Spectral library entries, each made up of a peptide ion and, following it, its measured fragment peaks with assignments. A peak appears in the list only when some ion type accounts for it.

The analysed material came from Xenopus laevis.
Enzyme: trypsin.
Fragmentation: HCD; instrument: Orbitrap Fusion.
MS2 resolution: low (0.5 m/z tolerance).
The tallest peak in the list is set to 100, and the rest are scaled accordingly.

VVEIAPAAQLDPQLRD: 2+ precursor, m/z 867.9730
x=171.11; intensity=10; annotation=a(2) / x=199.15; intensity=24; annotation=b(2) / x=328.14; intensity=34; annotation=b(3)
x=413.20; intensity=25; annotation=a(4) / x=441.22; intensity=16; annotation=b(4) / x=512.28; intensity=6; annotation=b(5)
x=581.39; intensity=4; annotation=a(6) / x=612.40; intensity=20; annotation=y(11)²⁺ / x=628.27; intensity=49; annotation=y(5)
x=629.31; intensity=15; annotation=y(5) 13C / x=648.07; intensity=10; annotation=y(12)²⁺ / x=743.28; intensity=8; annotation=y(6)
x=856.41; intensity=6; annotation=y(7) / x=984.46; intensity=9; annotation=y(8) / x=1055.54; intensity=10; annotation=y(9)
x=1108.60; intensity=4; annotation=y(10)-H2O / x=1126.65; intensity=4; annotation=y(10) / x=1223.59; intensity=100; annotation=y(11)
x=1224.58; intensity=56; annotation=y(11) 13C / x=1294.68; intensity=21; annotation=y(12) / x=1295.68; intensity=11; annotation=y(12) 13C
x=1407.67; intensity=5; annotation=y(13) / x=1408.63; intensity=5; annotation=y(13) 13C
Match confidence: 99%